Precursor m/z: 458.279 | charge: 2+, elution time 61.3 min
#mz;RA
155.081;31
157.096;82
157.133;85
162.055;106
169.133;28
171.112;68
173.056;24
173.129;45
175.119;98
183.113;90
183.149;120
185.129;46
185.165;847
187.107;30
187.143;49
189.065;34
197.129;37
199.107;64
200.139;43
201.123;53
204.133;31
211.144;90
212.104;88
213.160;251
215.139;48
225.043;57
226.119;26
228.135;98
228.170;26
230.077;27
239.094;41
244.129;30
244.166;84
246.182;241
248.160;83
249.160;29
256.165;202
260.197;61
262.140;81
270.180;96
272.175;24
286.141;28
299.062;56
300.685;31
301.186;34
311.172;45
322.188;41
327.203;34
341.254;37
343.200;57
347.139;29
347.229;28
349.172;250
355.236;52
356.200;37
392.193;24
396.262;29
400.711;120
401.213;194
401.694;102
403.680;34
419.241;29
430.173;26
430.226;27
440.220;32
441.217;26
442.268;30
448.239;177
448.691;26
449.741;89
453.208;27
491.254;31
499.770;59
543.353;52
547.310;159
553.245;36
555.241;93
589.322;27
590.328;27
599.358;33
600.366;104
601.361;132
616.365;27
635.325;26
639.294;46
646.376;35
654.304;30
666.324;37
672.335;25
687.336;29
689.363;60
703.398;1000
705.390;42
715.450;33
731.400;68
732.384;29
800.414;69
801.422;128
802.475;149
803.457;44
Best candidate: LVGVVVSDK
Confidence in the match: 99%
Modifications: none
Monoisotopic mass: 914.5437 Da
Intensity explained: 42%
Backbone bonds with an ion: 7 of 8
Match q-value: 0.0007
Species: Aquifex aeolicus
Precursor neutral mass: 914.543 Da
Termini: one end was not made by the enzyme
Labelled peaks: 703.40 is y7, 185.17 is a2, 213.16 is b2, 349.17 is y3, 256.17 is internal VGV, 448.24 is y4, 547.31 is y5, 802.48 is y8, 270.18 is b3, 262.14 is y2, 343.20 is y7-H2O²⁺, 355.24 is internal VGVV, 646.38 is y6, 244.13 is y2-H2O, 430.23 is y4-H2O

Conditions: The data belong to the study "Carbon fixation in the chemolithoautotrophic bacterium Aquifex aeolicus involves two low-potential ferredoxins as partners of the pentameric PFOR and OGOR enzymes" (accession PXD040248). This one is from Aquifex aeolicus. Experimental condition: strain: VF5; material: cells; medium: SME mineral medium with thiosulfate under H2/CO2; time: late exponential phase; extract: total protein extract (5% SDS), S-Trap digestion. Peptides were produced with trypsin as the protease. Acquisition: HCD on Q Exactive.